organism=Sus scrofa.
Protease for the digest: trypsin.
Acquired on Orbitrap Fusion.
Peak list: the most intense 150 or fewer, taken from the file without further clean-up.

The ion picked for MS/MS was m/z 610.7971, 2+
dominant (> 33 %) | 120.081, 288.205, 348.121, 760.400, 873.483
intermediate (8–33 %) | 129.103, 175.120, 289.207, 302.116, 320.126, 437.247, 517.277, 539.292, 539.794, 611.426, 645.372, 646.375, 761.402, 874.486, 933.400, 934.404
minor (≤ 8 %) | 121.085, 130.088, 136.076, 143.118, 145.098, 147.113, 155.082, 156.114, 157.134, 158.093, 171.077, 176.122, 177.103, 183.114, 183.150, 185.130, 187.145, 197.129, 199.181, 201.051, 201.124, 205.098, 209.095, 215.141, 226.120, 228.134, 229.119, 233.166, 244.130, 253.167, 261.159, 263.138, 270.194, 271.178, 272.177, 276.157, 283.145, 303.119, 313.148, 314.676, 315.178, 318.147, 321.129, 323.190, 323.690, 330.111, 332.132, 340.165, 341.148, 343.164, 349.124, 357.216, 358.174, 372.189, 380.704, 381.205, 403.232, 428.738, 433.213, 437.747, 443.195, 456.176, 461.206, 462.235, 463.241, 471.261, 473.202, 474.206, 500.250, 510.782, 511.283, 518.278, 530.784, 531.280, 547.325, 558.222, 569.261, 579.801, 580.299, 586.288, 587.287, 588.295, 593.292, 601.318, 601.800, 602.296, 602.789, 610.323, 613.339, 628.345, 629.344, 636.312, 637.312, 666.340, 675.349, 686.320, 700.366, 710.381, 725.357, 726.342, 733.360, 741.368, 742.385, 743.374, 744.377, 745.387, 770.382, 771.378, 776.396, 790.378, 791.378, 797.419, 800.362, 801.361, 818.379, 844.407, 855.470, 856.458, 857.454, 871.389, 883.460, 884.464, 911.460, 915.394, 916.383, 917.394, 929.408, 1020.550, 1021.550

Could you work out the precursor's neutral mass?
Computed: 1219.580 Da. Method: (m/z − 1.00728) × 2.

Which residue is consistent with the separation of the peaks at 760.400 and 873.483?
It works out to 113.083, which fits leucine or isoleucine (L/I) (residue mass 113.084).

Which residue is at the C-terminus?
It is arginine (R).

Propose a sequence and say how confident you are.
[+27.9949]-DGFIDKNDLR
Assignment confidence: strong
Next best: none

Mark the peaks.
[(175.120, "y1"), (288.205, "y2"), (403.232, "y3"), (517.277, "y4"), (645.372, "y5"), (323.190, "y5^2+"), (760.400, "y6"), (380.704, "y6^2+"), (873.483, "y7"), (437.247, "y7^2+"), (1020.550, "y8"), (510.782, "y8^2+"), (539.292, "y9^2+"), (201.051, "b2"), (348.121, "b3"), (461.206, "b4"), (818.379, "b7"), (933.400, "b8"), (158.093, "y1-NH3"), (270.194, "y2-H2O"), (271.178, "y2-NH3"), (500.250, "y4-NH3"), (628.345, "y5-NH3"), (314.676, "y5-NH3^2+"), (742.385, "y6-H2O"), (743.374, "y6-NH3"), (372.189, "y6-NH3^2+"), (855.470, "y7-H2O"), (856.458, "y7-NH3"), (330.111, "b3-H2O"), (443.195, "b4-H2O"), (558.222, "b5-H2O"), (686.320, "b6-H2O"), (800.362, "b7-H2O"), (915.394, "b8-H2O"), (916.383, "b8-NH3"), (320.126, "a3"), (433.213, "a4"), (790.378, "a7"), (601.800, "parent-H2O^2+"), (602.296, "parent-NH3^2+"), (177.103, "int GF-CO"), (201.124, "int ID-CO"), (205.098, "int GF"), (229.119, "int ID"), (233.166, "int FI-CO"), (244.130, "int DK"), (261.159, "int FI"), (343.164, "int NDL"), (357.216, "int IDK"), (358.174, "int DKN"), (471.261, "int IDKN"), (473.202, "int DKND"), (120.081, "imm(F)"), (121.085, "imm(F) 13C"), (176.122, "y1 13C"), (289.207, "y2 13C"), (315.178, "y5-NH3^2+ 13C"), (321.129, "a3 13C"), (323.690, "y5^2+ 13C"), (349.124, "b3 13C"), (381.205, "y6^2+ 13C"), (437.747, "y7^2+ 13C"), (474.206, "int DKND 13C"), (511.283, "y8^2+ 13C"), (518.278, "y4 13C"), (539.794, "y9^2+ 13C"), (629.344, "y5-NH3 13C"), (646.375, "y5 13C"), (744.377, "y6-NH3 13C"), (745.387, "y6-NH3 13C2"), (761.402, "y6 13C"), (791.378, "a7 13C"), (801.361, "b7-H2O 13C"), (857.454, "y7-NH3 13C"), (874.486, "y7 13C"), (917.394, "b8-NH3 13C"), (934.404, "b8 13C"), (1021.550, "y8 13C")]